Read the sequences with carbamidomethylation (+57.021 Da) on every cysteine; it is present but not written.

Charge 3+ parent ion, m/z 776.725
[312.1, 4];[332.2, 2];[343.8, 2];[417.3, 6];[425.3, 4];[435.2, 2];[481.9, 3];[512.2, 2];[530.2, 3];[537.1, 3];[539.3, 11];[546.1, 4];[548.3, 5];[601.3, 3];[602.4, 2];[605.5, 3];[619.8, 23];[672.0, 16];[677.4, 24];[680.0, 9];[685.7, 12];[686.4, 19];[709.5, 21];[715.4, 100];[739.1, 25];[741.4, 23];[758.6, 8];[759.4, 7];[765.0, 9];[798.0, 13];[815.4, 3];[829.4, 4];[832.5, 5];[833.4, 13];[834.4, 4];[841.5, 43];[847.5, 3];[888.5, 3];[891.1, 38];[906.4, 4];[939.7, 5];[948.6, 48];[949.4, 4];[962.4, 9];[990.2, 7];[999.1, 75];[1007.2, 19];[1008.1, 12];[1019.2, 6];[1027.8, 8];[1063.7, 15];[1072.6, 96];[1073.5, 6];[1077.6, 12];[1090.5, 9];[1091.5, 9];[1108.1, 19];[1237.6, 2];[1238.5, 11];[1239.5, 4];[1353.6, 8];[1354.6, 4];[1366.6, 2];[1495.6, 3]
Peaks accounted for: y2 at 312.1, b3 at 332.2, y5++ at 343.8, y6++ at 417.3, y3 at 425.3, y7++ at 481.9, b5-H2O at 530.2, y4 at 539.3, b5 at 548.3, y10++ at 677.4, y5 at 686.4, y17+++ at 715.4, y11++ at 741.4, y12++ at 798.0, y6-H2O at 815.4, b8-H2O at 829.4, y13-H2O++ at 832.5, y6 at 833.4, y6 isotope at 834.4, y13++ at 841.5, b8 at 847.5, y14++ at 891.1, y15++ at 948.6, y7 at 962.4, y16++ at 999.1, y17-H2O++ at 1063.7, y17++ at 1072.6, b18++ at 1077.6, b10 at 1090.5, y8 at 1091.5, y18++ at 1108.1, b11 at 1237.6, y9 at 1238.5, y9 isotope at 1239.5, y10 at 1353.6, y10 isotope at 1354.6, b12 at 1366.6, b13 at 1495.6
Proposed peptide: LAFTDVSIKN(deam)FEEFFNLHR [99%]
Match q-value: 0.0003; From protein: Interferon-induced GTP-binding protein Mx1 (MX1, P20591); Residues: 482-500; Taxon: Homo sapiens; Order not fixed by the main ion series: none

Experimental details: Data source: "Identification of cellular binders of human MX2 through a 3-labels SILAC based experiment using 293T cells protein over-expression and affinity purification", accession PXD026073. Species sampled: Homo sapiens. Sample details: strain: 293T; material: cell lysate; extract: streptavidin affinity purification. The proteins had been digested by trypsin. The peptides were measured on LTQ Orbitrap Velos. Fragment m/z values are accurate only to about 0.5.